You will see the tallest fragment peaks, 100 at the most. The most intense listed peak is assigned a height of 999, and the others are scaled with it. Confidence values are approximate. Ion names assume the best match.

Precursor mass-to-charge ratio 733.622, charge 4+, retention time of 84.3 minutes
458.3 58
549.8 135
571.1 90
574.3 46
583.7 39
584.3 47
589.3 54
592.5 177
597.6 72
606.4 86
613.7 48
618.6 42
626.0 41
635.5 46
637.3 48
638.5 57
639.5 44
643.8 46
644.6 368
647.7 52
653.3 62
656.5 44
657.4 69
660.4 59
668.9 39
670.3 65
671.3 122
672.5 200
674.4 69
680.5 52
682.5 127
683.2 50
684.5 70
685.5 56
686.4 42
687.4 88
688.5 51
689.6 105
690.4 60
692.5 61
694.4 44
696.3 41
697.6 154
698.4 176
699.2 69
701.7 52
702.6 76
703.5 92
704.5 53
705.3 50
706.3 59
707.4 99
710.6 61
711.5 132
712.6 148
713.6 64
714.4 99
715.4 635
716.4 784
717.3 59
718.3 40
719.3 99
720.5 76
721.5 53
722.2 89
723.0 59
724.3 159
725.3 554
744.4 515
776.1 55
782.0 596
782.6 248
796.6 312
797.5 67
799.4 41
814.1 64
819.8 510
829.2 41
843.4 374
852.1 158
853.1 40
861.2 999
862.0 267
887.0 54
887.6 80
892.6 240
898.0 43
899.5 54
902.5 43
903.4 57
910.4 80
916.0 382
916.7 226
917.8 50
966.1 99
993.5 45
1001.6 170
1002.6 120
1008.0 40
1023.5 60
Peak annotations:
y7	799.4
y14(2+)	796.6
y15(2+) +E	861.2
y17(2+) +PI	966.1
y17(3+)	644.6
y18(3+) +N	682.5
y19(3+) +K	725.3
y20(3+) +G	744.4
y21(3+) +I	782.0
y22(3+) +I	819.8
y23(3+) +A	843.4
y25(3+) +AF	916.0
b6	589.3
b10	1001.6
b11(2+) +P	549.8
b13(2+) +IE	671.3
b10 iso1	1002.6
Proposed sequence: SVAFAIIGKNPIEDGM(ox)NFIVSHTDSPR
How sure: 0.99
Competing matches: none
Mods: oxidation on M16
Chemical formula: C129H203N35O41S
Monoisotopic mass: 2930.4596 Da
Share of listed intensity explained: 41%
Bonds covered: 12 of 26
Taxon: Borreliella burgdorferi
Precursor neutral mass: 2930.459 Da

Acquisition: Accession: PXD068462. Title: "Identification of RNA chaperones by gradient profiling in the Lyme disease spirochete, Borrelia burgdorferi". Organism of origin: Borreliella burgdorferi. Sample conditions: run type: fraction series; strain: B31-5A4; material: cell lysate; medium: BSK-II medium; extract: glycerol gradient 10-40% fraction; fraction: fraction 7. Protease used: trypsin. Instrument and fragmentation method: LTQ Orbitrap Velos, CID. MS2 resolution: low (0.5 m/z tolerance).